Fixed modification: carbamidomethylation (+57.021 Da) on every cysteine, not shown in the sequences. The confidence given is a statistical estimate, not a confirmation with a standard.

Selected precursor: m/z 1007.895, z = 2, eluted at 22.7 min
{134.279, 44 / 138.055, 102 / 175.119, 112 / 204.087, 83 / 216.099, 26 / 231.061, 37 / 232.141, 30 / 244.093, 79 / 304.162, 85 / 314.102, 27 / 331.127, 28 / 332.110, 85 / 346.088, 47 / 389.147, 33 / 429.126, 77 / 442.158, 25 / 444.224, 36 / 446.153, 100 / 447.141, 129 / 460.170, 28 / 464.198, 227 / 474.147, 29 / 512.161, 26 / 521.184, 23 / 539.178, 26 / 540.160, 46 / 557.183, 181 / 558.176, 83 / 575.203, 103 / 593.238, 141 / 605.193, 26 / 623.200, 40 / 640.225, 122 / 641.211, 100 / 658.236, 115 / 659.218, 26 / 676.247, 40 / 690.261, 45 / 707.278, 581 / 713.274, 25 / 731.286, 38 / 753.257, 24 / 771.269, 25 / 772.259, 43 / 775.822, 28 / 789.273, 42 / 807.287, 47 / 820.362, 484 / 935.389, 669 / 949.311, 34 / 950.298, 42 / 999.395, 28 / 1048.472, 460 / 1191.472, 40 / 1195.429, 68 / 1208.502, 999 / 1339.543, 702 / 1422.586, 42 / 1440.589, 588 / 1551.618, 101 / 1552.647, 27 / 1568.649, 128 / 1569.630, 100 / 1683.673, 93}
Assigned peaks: 175.12 (y1 +R); 304.16 (y2 +E); 464.20 (y3 +C); 593.24 (y4 +E); 707.28 (y5 +N); 820.36 (y6 +I); 935.39 (y7 +D); 1048.47 (y8 +L); 1208.50 (y9 +C); 1339.54 (y10 +M); 1440.59 (y11 +T); 1568.65 (y12 +Q); 1683.67 (y13 +D); 332.11 (b3 +TN[+0.9840]D); 447.14 (b4 +D); 575.20 (b5 +Q); 676.25 (b6 +T); 807.29 (b7 +M); 1195.43 (b10 +CLD); 1551.62 (b13 +INE); 690.26 (y5-NH3); 1191.47 (y9-NH3); 1422.59 (y11-H2O); 775.82 (y12-H2O++); 314.10 (b3-H2O); 429.13 (b4-H2O); 557.18 (b5-H2O); 558.18 (b5-NH3); 658.24 (b6-H2O); 659.22 (b6-NH3); 789.27 (b7-H2O); 949.31 (b8-H2O); 950.30 (b8-NH3); 999.40 (precursor-NH3++); 216.10 (DQ-CO internal); 231.06 (N[+0.9840]D internal); 244.09 (DQ internal); 346.09 (N[+0.9840]DD internal); 389.15 (CLD internal); 460.17 (DDQT internal); 474.15 (N[+0.9840]DDQ internal); 521.18 (QTMC internal)
Likeliest peptide: TN[+0.9840]DDQTMCLDINECER
Reliability: 0.95
Explained intensity: 86%
Backbone bonds with an ion: 13 of 15
Protein's organism: Homo sapiens
Order taken from the database: T1-D3

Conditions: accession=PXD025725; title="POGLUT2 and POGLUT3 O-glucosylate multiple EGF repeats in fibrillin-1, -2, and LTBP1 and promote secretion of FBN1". Sampled organism(s): Homo sapiens. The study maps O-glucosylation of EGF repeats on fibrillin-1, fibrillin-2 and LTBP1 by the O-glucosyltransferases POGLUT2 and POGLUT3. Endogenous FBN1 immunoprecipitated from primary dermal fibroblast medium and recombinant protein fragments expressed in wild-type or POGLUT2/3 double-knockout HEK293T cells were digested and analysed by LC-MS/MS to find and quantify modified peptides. Experimental condition: strain: HEK293T; material: recombinant protein purified from conditioned medium; genotype: wild type; protein: FBN1 C-terminal fragment. Proteolytic enzyme: trypsin. Instrument: Q Exactive (fragmentation by HCD).